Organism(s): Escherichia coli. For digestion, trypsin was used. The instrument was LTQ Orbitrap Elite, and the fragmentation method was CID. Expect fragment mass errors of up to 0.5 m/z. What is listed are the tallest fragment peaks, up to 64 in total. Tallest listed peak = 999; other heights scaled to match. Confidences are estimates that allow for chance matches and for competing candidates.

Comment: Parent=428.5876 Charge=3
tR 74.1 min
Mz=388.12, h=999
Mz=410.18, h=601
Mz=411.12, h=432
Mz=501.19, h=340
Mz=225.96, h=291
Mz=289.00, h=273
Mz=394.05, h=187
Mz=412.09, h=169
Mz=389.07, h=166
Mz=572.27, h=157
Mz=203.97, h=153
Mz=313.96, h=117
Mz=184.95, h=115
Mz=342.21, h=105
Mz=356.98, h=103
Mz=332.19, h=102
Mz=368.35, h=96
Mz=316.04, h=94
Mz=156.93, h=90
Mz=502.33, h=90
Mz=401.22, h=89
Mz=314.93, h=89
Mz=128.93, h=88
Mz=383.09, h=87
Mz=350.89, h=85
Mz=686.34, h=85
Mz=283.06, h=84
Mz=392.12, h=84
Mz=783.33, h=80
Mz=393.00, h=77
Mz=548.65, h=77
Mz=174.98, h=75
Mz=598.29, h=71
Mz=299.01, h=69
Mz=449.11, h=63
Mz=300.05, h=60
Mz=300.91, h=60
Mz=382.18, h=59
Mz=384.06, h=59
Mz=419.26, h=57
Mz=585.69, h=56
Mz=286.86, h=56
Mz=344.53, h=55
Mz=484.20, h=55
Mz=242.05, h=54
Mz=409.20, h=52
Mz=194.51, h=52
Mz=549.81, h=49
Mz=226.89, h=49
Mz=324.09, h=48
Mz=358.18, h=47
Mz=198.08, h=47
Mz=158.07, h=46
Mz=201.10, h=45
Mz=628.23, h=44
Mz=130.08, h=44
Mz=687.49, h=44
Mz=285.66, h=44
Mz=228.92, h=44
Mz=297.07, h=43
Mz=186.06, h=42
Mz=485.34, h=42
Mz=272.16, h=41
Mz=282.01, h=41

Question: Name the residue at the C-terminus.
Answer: Arginine, written R.

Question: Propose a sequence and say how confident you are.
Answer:
1) LKNELNALVNR - 99%

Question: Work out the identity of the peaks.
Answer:
y1-H2O: 156.93
y1: 174.98
b2: 242.05
y2: 289.00
b6^2: 356.98
b7-H2O^2: 383.09
y3: 388.12
y3 iso1: 389.07
b7^2: 392.12
y4-NH3: 484.20
y4: 501.19
y4 iso1: 502.33
y5: 572.27
b5: 598.29
y6: 686.34
y6 iso1: 687.49
b7: 783.33